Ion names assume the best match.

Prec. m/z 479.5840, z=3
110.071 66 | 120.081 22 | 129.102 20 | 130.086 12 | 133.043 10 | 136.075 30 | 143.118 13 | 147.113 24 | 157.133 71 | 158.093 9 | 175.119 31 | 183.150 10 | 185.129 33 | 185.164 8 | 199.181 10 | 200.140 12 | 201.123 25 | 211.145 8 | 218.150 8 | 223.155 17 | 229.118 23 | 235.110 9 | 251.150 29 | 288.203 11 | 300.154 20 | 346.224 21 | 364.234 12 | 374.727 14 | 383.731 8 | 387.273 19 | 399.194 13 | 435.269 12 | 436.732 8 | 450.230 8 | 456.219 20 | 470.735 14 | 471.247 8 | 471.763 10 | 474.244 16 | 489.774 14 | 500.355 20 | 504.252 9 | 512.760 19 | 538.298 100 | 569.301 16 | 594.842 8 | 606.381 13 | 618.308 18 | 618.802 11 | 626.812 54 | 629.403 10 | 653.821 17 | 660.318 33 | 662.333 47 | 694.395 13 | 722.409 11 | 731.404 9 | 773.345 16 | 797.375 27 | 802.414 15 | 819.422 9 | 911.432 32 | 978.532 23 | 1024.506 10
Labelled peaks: 110.071 imm. H, 157.133 a2, 158.093 y1-NH3, 175.119 y1, 185.129 b2, 201.123 int(DI-CO), 229.118 int(DI), 300.154 b3, 399.194 y6++, 456.219 y7++, 474.244 y4, 504.252 y8-NH3++, 512.760 y8++, 569.301 y9++, 618.308 y10-NH3++, 626.812 y10++, 653.821 y11-NH3++, 660.318 y5, 662.333 y11++, 797.375 y6, 911.432 y7, 1024.506 y8
First choice: LADIINHWNANR - very high
Modified residues: none
Molecular formula: C63H97N21O18
Monoisotopic mass: 1435.7320 Da
Precursor error: -1.3 ppm
Share of listed intensity explained: 48%
Backbone bonds with an ion: 9 of 11
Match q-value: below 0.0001
Neutral mass: 1435.730 Da
Order not shown by the fragments: N9-N11

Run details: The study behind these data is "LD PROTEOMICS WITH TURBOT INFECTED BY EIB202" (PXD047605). Source organism: Scophthalmus maximus. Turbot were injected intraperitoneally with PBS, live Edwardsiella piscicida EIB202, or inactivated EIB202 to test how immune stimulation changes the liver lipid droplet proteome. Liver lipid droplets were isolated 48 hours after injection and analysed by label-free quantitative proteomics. The sample: material: liver lipid droplets; time: 48 hours post-injection; treatment: PBS injection (control). Proteolysis: trypsin. Which instrument and fragmentation? Q Exactive HF and HCD.